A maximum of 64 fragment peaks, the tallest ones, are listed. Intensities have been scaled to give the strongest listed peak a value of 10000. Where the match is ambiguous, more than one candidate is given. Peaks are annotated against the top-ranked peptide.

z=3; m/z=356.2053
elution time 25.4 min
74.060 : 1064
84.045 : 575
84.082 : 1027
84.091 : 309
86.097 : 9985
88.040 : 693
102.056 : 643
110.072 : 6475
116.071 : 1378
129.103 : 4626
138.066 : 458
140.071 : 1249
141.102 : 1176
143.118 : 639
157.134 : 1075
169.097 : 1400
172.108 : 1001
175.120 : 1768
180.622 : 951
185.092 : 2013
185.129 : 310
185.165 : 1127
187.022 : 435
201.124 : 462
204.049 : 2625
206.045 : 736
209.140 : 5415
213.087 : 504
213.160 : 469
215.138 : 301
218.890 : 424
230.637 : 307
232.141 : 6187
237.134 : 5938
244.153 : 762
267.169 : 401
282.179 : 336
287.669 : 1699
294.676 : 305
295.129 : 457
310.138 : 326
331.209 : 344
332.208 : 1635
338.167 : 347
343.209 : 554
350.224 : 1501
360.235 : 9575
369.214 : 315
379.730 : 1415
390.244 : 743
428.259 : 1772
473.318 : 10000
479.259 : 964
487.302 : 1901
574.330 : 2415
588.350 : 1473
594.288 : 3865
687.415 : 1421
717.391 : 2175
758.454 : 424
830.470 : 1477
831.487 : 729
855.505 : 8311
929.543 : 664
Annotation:
* 175.120 = y1 +R
* 232.141 = y2 +G
* 360.235 = y3 +K
* 180.622 = y3(2+)
* 473.318 = y4 +I
* 588.350 = y5 +D
* 294.676 = y5(2+)
* 717.391 = y6 +E
* 830.470 = y7 +I
* 929.543 = y8 +V
* 237.134 = b2 +HV
* 350.224 = b3 +I
* 479.259 = b4 +E
* 594.288 = b5 +D
* 343.209 = y3-17
* 172.108 = y3-17(2+)
* 332.208 = b3-18
* 209.140 = a2
* 185.165 = int VI-28
* 213.160 = int VI
* 84.045 = immonium E-18
* 84.082 = immonium K-17
* 86.097 = immonium L/I
* 88.040 = immonium D
* 102.056 = immonium E
* 110.072 = immonium H
Potential peptides:
1. HVIEDIKGR: firm, 99%
Elemental formula: C46H79N15O14
Theoretical neutral mass: 1065.5931 Da
Mass error: +0.9 ppm
Intensity explained: 63%
Bonds covered: 8 of 8
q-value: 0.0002
From protein: DEP domain-containing protein 1A (DEPDC1, Q5TB30)
Protein's organism: Homo sapiens
Observed mass: 1065.594 Da

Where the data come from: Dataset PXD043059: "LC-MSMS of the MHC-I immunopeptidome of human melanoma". The sample analysed here came from Homo sapiens. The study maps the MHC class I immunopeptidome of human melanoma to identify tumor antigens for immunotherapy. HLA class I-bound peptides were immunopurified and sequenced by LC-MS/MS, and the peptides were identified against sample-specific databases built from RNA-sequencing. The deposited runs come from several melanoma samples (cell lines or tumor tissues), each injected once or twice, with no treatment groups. Conditions of this sample: extract: MHC class I immunoprecipitated peptides. Sample preparation did not include digestion with a protease. Tandem mass spectra were obtained on orbitrap.